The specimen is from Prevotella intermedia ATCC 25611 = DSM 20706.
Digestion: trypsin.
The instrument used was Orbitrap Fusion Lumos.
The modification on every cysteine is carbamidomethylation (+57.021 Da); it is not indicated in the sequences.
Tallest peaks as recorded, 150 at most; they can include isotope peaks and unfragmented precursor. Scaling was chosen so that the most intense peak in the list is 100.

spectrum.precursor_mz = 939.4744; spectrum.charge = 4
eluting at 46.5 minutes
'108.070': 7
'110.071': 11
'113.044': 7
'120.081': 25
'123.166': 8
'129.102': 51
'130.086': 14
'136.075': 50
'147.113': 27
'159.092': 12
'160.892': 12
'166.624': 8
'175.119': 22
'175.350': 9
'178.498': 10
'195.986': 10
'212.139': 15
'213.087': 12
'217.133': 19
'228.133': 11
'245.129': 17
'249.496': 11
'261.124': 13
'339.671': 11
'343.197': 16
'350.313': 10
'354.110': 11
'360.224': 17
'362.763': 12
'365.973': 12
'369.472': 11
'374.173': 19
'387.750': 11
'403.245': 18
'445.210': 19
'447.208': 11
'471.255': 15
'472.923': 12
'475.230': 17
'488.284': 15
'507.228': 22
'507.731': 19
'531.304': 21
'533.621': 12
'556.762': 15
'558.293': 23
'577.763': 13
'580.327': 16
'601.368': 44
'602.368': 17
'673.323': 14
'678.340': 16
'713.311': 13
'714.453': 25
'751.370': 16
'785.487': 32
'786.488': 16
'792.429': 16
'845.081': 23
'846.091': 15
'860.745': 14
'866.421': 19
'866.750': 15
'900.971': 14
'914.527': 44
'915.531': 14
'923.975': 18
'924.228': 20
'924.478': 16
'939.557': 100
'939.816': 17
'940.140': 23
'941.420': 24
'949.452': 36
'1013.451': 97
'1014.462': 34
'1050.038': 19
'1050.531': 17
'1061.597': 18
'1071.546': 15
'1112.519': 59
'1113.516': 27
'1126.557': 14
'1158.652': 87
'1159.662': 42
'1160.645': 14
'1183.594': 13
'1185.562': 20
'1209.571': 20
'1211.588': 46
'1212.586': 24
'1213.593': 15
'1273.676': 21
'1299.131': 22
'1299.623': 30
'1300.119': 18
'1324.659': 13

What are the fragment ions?
imm. F 120.081, y1-H2O 129.102, y1-NH3 130.086, imm. Y 136.075, y1 147.113, internal DP 213.087, internal PF-CO 217.133, internal VQ 228.133, internal PF 245.129, b5++ 339.671, y3-NH3 343.197, y3 360.224, internal PFE 374.173, b3 403.245, internal PFEA 445.210, y4-NH3 471.255, y4 488.284, b8++ 507.228, b8++ M+1 507.731, b4 531.304, b9++ 556.762, internal PFEAI 558.293, y5 601.368, y5 M+1 602.368, b5 678.340, internal PENKED 713.311, y6 714.453, y7 785.487, y7 M+1 786.488, b22+++ 866.421, b22+++ M+1 866.750, y8 914.527, y8 M+1 915.531, b8-CH4SO 949.452, b8 1013.451, b8 M+1 1014.462, y18++ 1050.038, y18++ M+1 1050.531, y9 1061.597, b9 1112.519, b9 M+1 1113.516, y10 1158.652, y10 M+1 1159.662, a10 1183.594, b10 1211.588, b10 M+1 1212.586, b10 M+2 1213.593, y11 1273.676, b22++ 1299.131, b22++ M+1 1299.623, b22++ M+2 1300.119, b11 1324.659

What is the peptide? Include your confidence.
RFVQM(ox)YGDVVLGM(ox)KPENKEDIDPFEAIIQNVK
Probability correct: 99%